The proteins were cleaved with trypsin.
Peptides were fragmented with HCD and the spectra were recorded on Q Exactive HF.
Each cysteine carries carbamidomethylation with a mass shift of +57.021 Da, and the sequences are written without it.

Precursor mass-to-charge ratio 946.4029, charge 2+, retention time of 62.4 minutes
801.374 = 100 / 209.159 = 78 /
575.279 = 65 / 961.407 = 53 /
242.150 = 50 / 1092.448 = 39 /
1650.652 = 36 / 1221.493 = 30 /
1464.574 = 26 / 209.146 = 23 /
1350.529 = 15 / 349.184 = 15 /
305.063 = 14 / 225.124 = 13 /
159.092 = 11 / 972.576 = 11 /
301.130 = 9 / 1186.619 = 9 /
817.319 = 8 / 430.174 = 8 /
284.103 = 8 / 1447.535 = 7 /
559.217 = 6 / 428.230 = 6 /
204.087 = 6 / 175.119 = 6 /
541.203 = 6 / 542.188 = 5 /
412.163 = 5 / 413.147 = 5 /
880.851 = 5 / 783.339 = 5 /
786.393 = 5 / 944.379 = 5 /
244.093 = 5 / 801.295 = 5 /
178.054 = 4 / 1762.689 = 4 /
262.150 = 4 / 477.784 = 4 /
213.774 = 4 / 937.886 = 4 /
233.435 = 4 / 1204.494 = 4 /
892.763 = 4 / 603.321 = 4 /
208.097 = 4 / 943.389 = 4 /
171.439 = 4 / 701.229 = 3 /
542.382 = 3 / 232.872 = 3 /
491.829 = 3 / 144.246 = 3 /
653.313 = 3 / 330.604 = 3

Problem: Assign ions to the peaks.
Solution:
159.09 → imm. W
175.12 → y1
225.12 → b2-NH3
242.15 → b2
244.09 → internal NE
262.15 → y2
301.13 → internal WN
349.18 → y3
412.16 → internal WNE-H2O
428.23 → b3
430.17 → internal WNE
559.22 → internal WNEE
575.28 → y5
783.34 → b6-NH3
801.37 → y7
817.32 → y13-NH3^2
880.85 → y14-H2O^2
937.89 → prec-NH3^2
943.39 → y8-H2O
944.38 → y8-NH3
961.41 → y8
1092.45 → y9
1221.49 → y10
1350.53 → y11
1447.54 → y12-NH3
1464.57 → y12
1650.65 → y13

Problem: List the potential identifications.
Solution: IQWNEEMCPEPESSR
Match confidence: 0.99

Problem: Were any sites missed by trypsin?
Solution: No missed sites.

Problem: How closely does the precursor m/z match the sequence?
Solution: The calculated value is m/z 946.4011, and the resulting error is +1.9 ppm.